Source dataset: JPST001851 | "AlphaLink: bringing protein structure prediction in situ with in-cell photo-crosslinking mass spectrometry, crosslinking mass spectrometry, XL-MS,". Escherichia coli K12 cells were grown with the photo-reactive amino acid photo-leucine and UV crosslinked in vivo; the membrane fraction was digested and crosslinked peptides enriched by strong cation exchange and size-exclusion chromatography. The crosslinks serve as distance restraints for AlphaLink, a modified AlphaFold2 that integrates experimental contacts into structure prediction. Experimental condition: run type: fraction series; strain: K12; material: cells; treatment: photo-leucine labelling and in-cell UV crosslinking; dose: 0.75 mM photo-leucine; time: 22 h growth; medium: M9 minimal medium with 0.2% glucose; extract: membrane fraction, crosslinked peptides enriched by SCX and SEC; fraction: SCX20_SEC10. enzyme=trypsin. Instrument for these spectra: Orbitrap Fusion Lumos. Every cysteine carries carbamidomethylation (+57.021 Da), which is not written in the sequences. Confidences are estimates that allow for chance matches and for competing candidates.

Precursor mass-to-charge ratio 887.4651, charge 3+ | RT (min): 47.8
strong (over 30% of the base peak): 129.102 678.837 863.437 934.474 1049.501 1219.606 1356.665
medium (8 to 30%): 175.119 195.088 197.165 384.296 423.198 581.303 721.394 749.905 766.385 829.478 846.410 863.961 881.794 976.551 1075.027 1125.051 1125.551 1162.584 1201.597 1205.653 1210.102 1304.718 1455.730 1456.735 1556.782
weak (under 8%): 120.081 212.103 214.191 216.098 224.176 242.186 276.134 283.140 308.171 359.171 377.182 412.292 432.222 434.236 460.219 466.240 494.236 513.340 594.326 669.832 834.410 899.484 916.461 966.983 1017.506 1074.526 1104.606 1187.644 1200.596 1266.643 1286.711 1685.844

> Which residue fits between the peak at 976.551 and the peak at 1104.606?
A residue mass of 128.059, that of glutamine (Q), matches the observed gap of 128.055.

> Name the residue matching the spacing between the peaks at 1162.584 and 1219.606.
The interval measures 57.022 and matches glycine (G), residue mass 57.021.

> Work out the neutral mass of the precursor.
Take the m/z, subtract 1.00728, multiply what remains by 3, and you get 2659.373 Da.

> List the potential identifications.
* KLGLTNTTFQTVHGLDAPGQFSTAR [99%]

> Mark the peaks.
- 120.081: imm F
- 175.119: y1
- 195.088: internal HG
- 214.191: a2
- 216.098: internal TN
- 224.176: b2-H2O
- 242.186: b2
- 276.134: internal FQ
- 283.140: internal PGQ
- 308.171: internal HGL
- 359.171: internal TFQ-H2O
- 377.182: internal TFQ
- 384.296: a4
- 412.292: b4
- 423.198: internal HGLD
- 432.222: y8++
- 434.236: y4
- 466.240: internal QTVH
- 513.340: b5
- 581.303: y5
- 594.326: b11-H2O++
- 669.832: y13-H2O++
- 678.837: y13++
- 721.394: b13++
- 749.905: b14++
- 766.385: y7
- 829.478: b8
- 834.410: y16-NH3++
- 846.410: y8-NH3
- 863.437: y8
- 863.961: b16++
- 881.794: precursor-NH3+++
- 899.484: b17++
- 916.461: y17++
- 934.474: y9
- 966.983: y18++
- 976.551: b9
- 1017.506: y19++
- 1049.501: y10
- 1074.526: y20++
- 1075.027: y20++ isotope
- 1104.606: b10
- 1125.051: y21++
- 1125.551: y21++ isotope
- 1162.584: y11
- 1187.644: b11-H2O
- 1201.597: y12-H2O
- 1205.653: b11
- 1210.102: y23++
- 1219.606: y12
- 1266.643: y24++
- 1286.711: b12-H2O
- 1304.718: b12
- 1356.665: y13
- 1455.730: y14
- 1456.735: y14 isotope
- 1556.782: y15